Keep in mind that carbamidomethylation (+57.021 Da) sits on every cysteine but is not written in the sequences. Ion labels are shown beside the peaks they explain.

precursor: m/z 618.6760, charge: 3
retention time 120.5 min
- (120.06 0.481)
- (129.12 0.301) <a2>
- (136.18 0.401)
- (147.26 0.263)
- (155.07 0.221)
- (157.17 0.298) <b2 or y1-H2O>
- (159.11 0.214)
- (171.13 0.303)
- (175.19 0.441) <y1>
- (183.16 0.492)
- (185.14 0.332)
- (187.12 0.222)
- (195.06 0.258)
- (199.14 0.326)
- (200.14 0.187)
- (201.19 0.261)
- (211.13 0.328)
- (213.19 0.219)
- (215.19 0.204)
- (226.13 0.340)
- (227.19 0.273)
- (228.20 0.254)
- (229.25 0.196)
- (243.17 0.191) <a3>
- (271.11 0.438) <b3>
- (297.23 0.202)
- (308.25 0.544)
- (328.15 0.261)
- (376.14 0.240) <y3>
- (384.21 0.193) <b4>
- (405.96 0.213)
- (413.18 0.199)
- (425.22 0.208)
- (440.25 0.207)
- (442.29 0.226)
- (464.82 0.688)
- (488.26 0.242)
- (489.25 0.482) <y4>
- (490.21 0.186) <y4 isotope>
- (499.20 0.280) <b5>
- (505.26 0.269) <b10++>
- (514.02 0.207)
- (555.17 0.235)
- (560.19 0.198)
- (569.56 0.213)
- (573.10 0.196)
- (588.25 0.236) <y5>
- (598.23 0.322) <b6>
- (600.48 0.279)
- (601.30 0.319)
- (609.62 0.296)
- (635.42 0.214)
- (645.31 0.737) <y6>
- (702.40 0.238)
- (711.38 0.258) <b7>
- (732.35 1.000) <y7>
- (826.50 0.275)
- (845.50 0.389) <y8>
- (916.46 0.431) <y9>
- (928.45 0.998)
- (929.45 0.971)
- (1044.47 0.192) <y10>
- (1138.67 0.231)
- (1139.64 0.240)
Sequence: [+42.0106]-GGNIDVLVQALSGVLNSR (0.90)
Modified residues: acetylation on the N-terminus
Calculated mass: 1853.0007 Da
Error: +3.0 ppm
Bond coverage: 14 of 17
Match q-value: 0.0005
Precursor neutral mass: 1853.006 Da
Stretches of unproven order: G1-N3, N16-S17

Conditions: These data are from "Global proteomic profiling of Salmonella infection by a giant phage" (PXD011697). The sample was taken from Salmonella phage SPN3US. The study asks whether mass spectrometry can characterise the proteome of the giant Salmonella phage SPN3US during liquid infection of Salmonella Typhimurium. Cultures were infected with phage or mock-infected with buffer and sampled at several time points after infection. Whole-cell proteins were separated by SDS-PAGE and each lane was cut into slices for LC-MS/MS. Sample conditions: material: cells; medium: M9CA medium with glucose. Proteolysis: trypsin. The mass spectrometer used for acquisition was Orbitrap Fusion Lumos. Low-resolution MS/MS; allow 0.5 m/z on fragment masses.